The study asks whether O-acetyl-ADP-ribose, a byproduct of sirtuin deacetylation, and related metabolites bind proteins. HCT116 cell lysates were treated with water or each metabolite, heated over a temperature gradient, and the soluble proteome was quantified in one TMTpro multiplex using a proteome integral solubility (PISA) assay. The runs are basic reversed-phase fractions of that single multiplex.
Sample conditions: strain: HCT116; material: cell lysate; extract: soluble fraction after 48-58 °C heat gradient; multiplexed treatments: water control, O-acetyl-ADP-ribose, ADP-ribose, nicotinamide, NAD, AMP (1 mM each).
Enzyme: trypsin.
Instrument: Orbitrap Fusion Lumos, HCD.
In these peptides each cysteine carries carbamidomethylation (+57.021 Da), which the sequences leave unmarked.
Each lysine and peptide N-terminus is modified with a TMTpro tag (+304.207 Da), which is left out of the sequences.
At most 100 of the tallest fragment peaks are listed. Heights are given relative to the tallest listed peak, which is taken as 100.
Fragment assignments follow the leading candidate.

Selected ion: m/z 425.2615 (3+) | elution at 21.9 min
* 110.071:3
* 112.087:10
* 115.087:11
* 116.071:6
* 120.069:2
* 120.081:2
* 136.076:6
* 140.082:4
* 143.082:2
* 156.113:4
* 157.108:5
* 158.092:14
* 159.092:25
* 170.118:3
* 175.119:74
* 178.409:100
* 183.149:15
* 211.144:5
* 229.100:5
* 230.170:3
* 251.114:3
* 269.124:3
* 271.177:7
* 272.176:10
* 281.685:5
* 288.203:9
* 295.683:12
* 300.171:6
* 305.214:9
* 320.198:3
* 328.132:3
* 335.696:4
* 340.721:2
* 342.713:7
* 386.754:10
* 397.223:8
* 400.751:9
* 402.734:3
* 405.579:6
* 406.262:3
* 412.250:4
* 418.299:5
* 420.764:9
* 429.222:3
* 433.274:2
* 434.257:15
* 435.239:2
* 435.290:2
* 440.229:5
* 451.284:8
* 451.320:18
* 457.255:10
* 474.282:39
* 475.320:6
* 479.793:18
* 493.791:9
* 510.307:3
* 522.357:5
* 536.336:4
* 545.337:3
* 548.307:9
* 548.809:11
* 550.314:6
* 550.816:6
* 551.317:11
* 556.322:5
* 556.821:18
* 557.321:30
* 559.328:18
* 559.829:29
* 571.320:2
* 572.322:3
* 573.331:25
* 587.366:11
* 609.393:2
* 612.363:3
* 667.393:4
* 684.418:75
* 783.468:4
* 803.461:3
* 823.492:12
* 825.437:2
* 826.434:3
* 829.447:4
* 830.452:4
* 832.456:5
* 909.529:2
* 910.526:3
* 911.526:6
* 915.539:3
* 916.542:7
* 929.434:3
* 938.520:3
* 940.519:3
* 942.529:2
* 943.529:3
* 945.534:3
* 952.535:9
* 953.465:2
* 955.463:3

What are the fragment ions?
y1+ +R (175.119), y2+ +L (288.203), y3+ +W (474.282), y4+ +I (587.366), y5+ +P (684.418), y5++ (342.713), y6++ +R (420.764), b1+ +E (434.257), b2++ +R (295.683), b4++ +PI (400.751), b5++ +W (493.791), y1-H2O+ (157.108), y1-NH3+ (158.092), y2-NH3+ (271.177), y3-NH3+ (457.255), y5-NH3+ (667.393), y6-NH3+ (823.492), y6-NH3++ (412.250), b2-NH3+ (573.331), b3-NH3++ (335.696), b4-NH3+ (783.468), a1+ (406.262), internal PI-CO (183.149), internal PI (211.144), internal IW-CO (272.176), internal IW (300.171), internal PIW (397.223), internal PIWL (510.307), imm. R-NH3 (112.087), imm. W (159.092), cleaved tag (305.214)

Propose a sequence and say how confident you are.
{"ERPIWLR": "secure"}

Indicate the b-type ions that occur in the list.
b1, b2, b4 and b5.

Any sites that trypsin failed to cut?
There are none.

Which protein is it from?
General transcription factor IIE subunit 1 (GTF2E1, P29083), residues 276 to 282.